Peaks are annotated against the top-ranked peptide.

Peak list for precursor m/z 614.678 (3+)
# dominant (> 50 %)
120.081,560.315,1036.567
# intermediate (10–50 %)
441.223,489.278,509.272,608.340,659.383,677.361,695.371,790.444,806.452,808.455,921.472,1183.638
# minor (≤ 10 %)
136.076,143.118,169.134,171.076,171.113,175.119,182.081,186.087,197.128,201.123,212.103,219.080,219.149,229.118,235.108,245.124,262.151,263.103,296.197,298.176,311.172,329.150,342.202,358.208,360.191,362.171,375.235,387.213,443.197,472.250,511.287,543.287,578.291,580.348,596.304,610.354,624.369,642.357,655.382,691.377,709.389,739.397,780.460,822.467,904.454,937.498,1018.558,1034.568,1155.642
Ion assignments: 175.119 y1 +R, 262.151 y2 +S, 375.235 y3 +L, 489.278 y4 +N, 560.315 y5 +A, 659.383 y6 +V, 806.452 y7 +F, 921.472 y8 +D, 1034.568 y9 +I, 197.128 b2 +VP, 298.176 b3 +T, 509.272 b5 +PN, 608.340 b6 +V, 695.371 b7 +S, 808.455 b8 +L, 1036.567 b10 +ID, 1183.638 b11 +F, 245.124 y2-NH3, 358.208 y3-NH3, 472.250 y4-NH3, 543.287 y5-NH3, 642.357 y6-NH3, 904.454 y8-NH3, 677.361 b7-H2O, 790.444 b8-H2O, 1018.558 b10-H2O, 169.134 a2, 580.348 a6, 780.460 a8, 1155.642 a11, 143.118 int VA-CO, 171.113 int VA, 186.087 int AN, 201.123 int SL, 212.103 int PN, 229.118 int ID, 235.108 int DF-CO, 263.103 int DF, 311.172 int PNV, 342.202 int LID, 362.171 int DFV, 511.287 int PNVSL, 596.304 int PTPNVS, 624.369 int PNVSLI, 120.081 immonium F
Best hit: VPTPNVSLIDFVANLSR
Reliability: 0.98
Alternative assignments: n/a
Elemental formula: C83H136N22O25 | Backbone bonds with an ion: 14 of 16 | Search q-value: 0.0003 | Precursor neutral mass: 1841.012 Da

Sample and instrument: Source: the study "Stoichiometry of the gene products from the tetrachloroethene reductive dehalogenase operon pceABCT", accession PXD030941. Peptides were produced with trypsin as the protease. Instrument of acquisition: Orbitrap Exploris 480.